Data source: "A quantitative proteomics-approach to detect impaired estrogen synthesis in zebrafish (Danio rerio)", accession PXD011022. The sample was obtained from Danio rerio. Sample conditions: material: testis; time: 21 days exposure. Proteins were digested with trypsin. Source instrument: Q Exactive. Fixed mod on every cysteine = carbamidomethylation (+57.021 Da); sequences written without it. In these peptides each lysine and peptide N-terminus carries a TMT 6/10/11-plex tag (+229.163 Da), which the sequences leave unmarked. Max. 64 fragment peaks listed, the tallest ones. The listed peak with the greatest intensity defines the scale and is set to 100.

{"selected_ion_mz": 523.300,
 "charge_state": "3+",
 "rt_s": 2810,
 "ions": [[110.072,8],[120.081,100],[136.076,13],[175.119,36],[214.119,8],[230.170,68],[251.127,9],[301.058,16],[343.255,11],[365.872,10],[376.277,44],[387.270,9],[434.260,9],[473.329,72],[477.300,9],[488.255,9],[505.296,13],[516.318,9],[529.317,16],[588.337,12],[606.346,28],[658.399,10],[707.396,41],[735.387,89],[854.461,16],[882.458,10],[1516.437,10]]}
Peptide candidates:
#1 FGATEFVNPK (firm, 99%)
Modifications: only the fixed ones
Formula: C68[13C]8H116N14[15N]2O19
Calculated monoisotopic mass: 1566.8812 Da
Share of listed intensity explained: 76%
Backbone bonds with an ion: 7 of 9
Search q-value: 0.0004
Precursor neutral mass: 1566.878 Da
Order not fixed by the main ion series: F1-G2, V7-N8
Annotation:
120.081,immonium F
214.119,internal-VN
230.170,cleaved tag
376.277,y1+
434.260,b2+
473.329,y2+
477.300,a3+
505.296,b3+
588.337,b4-H2O+
606.346,b4+
707.396,a5+
735.387,b5+
854.461,a6+
882.458,b6+